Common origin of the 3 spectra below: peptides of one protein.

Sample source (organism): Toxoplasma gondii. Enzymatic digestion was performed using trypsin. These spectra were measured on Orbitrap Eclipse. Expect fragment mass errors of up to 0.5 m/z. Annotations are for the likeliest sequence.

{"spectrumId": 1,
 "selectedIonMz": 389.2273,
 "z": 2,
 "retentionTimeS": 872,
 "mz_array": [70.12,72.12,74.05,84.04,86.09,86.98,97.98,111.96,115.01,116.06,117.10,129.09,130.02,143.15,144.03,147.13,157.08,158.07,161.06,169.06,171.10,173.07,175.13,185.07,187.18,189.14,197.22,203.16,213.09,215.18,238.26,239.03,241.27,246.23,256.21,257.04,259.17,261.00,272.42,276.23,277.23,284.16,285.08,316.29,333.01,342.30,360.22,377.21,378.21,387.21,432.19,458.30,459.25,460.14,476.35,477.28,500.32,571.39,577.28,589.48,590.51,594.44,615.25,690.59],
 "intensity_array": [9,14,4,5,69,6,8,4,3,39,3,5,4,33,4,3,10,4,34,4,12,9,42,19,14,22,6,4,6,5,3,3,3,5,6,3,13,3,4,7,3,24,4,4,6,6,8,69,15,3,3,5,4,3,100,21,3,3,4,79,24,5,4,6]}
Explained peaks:
| m/z | ion |
|---|---|
| 175.13 | y1 |
| 276.23 | y2 |
| 377.21 | y3 |
| 476.35 | y4 |
| 589.48 | y5 |
| 189.14 | b2 |
| 157.08 | y1-H2O |
| 259.17 | y2-NH3 |
| 360.22 | y3-NH3 |
| 458.30 | y4-H2O |
| 571.39 | y5-H2O |
| 171.10 | b2-H2O |
| 284.16 | b3-H2O |
| 161.06 | a2 |
| 72.12 | imm. V |
| 86.09 | imm. L/I |
| 378.21 | y3 iso1 |
| 477.28 | y4 iso1 |
| 590.51 | y5 iso1 |
Putative IDs:
- STLVTTR (0.99)

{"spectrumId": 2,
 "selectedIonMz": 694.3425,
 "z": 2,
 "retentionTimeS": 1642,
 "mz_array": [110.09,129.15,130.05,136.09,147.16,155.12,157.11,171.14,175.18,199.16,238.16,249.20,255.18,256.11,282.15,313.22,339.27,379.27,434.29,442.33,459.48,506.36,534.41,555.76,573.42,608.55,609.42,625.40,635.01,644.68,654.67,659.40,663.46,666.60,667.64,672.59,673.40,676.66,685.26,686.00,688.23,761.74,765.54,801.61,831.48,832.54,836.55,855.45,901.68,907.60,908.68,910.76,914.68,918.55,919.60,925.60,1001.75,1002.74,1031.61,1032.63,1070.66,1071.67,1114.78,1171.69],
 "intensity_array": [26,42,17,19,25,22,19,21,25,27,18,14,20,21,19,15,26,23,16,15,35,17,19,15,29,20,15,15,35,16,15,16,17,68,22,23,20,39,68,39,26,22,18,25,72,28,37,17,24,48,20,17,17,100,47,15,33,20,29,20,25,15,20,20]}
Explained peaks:
| m/z | ion |
|---|---|
| 175.18 | y1 |
| 831.48 | y6 |
| 918.55 | y7 |
| 1031.61 | y8 |
| 155.12 | b2 |
| 256.11 | b3 |
| 157.11 | y1-H2O |
| 238.16 | b3-H2O |
| 339.27 | b4-H2O |
| 442.33 | a5 |
| 685.26 | precursor-H2O^2+ |
| 110.09 | imm. H |
| 136.09 | imm. Y |
| 832.54 | y6 iso1 |
| 919.60 | y7 iso1 |
| 1032.63 | y8 iso1 |
Putative IDs:
- GPTTISPYC[Carbamidomethyl]VHR (0.99)

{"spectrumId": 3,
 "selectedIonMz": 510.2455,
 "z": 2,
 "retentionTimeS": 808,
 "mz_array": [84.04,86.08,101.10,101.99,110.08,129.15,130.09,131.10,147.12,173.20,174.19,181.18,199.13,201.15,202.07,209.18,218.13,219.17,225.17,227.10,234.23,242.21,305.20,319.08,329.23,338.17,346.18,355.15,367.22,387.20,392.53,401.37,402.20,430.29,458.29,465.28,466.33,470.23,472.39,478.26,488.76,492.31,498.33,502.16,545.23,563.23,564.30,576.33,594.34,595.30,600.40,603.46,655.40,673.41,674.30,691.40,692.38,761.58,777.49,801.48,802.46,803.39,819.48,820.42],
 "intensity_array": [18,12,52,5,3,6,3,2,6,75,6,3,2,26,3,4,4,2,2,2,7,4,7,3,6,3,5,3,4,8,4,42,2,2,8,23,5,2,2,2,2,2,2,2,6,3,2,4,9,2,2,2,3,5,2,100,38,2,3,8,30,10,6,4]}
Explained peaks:
| m/z | ion |
|---|---|
| 147.12 | y1 |
| 234.23 | y2 |
| 305.20 | y3 |
| 465.28 | y4 |
| 594.34 | y5 |
| 691.40 | y6 |
| 819.48 | y7 |
| 201.15 | b2 |
| 329.23 | b3 |
| 129.15 | y1-H2O |
| 576.33 | y5-H2O |
| 673.41 | y6-H2O |
| 801.48 | y7-H2O |
| 802.46 | y7-NH3 |
| 401.37 | y7-H2O^2+ |
| 173.20 | a2 |
| 86.08 | imm. L/I |
| 466.33 | y4 iso1 |
| 595.30 | y5 iso1 |
| 692.38 | y6 iso1 |
| 803.39 | y7-NH3 iso1 |
| 820.42 | y7 iso1 |
Putative IDs:
- SLQPEC[Carbamidomethyl]ASK (0.99)

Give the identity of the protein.
3-ketoacyl-CoA reductase, putative (TGME49_271888, S8F1P4).

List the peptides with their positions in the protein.
STLVTTR (181-187), SLQPECASK (233-241), GPTTISPYCVHR (288-299).

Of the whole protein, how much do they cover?
Coverage by residue: 28 of 342 (8%).